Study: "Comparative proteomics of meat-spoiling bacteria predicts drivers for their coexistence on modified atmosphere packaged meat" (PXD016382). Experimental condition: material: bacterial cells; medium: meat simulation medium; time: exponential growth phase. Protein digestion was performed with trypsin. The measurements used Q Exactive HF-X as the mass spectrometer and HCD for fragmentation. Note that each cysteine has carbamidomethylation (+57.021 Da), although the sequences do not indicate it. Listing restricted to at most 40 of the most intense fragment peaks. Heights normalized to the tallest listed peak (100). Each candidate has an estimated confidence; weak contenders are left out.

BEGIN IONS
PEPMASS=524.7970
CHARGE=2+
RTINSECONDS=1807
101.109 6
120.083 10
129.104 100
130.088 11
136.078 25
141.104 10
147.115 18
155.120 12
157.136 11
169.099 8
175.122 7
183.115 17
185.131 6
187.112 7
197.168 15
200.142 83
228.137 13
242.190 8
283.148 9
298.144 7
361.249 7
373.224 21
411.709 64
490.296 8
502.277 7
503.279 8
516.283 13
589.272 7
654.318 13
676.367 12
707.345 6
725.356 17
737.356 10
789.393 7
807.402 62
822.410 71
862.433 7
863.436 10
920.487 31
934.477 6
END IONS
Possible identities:
- KIMADETIK (confidence 99%)
Chemical formula: C45H81N11O15S; Precursor mass error: +15.3 ppm; Cleavages seen: 7 of 8; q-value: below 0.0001; Precursor neutral mass: 1047.579 Da; Residues whose order the peaks leave open: A4-D5
What each peak is: a1+ (101.109), y1-H2O+ (129.104), y1-NH3+ (130.088), y1+ (147.115), b2+ (242.190), y3+ (361.249), y4+ (490.296), parent-NH3++ (516.283), y6+ (676.367), b7+ (789.393), y7+ (807.402), y8+ (920.487)